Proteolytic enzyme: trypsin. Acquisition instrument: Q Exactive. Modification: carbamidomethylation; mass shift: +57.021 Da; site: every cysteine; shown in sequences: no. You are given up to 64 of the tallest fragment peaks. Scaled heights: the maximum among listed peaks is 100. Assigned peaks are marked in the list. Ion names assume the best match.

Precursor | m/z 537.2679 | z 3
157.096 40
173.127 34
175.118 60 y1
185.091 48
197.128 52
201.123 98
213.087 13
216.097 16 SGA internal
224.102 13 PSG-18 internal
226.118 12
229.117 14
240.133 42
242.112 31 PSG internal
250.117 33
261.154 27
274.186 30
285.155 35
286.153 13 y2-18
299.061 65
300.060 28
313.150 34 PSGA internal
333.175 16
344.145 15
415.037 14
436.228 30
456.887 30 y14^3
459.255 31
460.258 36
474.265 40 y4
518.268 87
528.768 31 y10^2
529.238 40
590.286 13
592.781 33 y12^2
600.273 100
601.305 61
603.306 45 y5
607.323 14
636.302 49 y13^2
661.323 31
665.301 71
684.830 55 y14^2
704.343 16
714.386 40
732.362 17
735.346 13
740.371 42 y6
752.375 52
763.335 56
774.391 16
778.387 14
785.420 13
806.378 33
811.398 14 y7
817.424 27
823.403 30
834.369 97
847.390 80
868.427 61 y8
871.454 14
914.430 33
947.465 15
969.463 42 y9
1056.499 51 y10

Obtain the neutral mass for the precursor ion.
It is 1608.782 Da, since (m/z − 1.00728) × 3 gives that value.

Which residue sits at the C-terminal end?
R = arginine.

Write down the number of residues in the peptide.
A total of 17 residues.

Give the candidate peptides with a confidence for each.
AAVPSGASTGAHEAVER
Conf.: secure, 99%